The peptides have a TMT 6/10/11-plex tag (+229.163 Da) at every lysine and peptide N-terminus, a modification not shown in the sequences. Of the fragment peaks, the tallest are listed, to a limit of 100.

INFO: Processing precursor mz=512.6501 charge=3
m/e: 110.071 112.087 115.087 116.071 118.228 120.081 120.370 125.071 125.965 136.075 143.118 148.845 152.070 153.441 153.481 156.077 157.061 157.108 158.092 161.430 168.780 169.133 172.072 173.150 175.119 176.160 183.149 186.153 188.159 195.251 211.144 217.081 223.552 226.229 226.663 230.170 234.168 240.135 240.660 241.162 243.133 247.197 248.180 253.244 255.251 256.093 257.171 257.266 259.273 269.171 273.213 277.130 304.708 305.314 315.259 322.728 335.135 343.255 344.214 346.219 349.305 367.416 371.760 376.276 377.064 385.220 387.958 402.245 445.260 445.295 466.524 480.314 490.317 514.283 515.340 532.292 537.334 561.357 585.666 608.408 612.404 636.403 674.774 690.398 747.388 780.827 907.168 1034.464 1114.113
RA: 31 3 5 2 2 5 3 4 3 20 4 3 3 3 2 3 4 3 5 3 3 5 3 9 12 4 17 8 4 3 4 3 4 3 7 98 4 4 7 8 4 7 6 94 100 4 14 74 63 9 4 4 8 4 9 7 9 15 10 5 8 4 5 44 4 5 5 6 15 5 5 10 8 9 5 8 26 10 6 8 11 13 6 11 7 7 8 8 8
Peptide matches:
* LHGVPLEANK [99%]
Modifications: only the fixed ones; Monoisotopic mass: 1534.9237 Da; Mass error: +3.1 ppm; Explained intensity: 29%; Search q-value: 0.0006; Protein match: Tr-type G domain-containing protein (KIW84_041182, A0A9D4XAV4); Species: Pisum sativum; Measured neutral mass: 1534.928 Da; Order not shown by the fragments: none
Fragment assignments: [(230.17, "tag ion"), (376.28, "y1"), (110.07, "Imm-H"), (537.33, "b3"), (343.26, "b1"), (636.40, "b4"), (690.40, "y4"), (480.31, "b2"), (561.36, "y3"), (269.17, "b3 2+"), (315.26, "a1"), (608.41, "a4"), (490.32, "y2"), (240.66, "b2 2+"), (402.25, "y5 2+")]

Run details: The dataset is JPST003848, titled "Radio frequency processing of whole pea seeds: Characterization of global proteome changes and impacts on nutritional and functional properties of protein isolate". The biological source of the sample is Lathyrus oleraceus subsp. oleraceus. Yellow pea seeds were treated with radio frequency processing and the protein isolate was analysed by TMT-labelled global proteomics. Runs are fractions of two TMT plexes; the mixed conditions are labelled within each run. The proteins were cleaved with trypsin. The spectra were recorded on Q Exactive.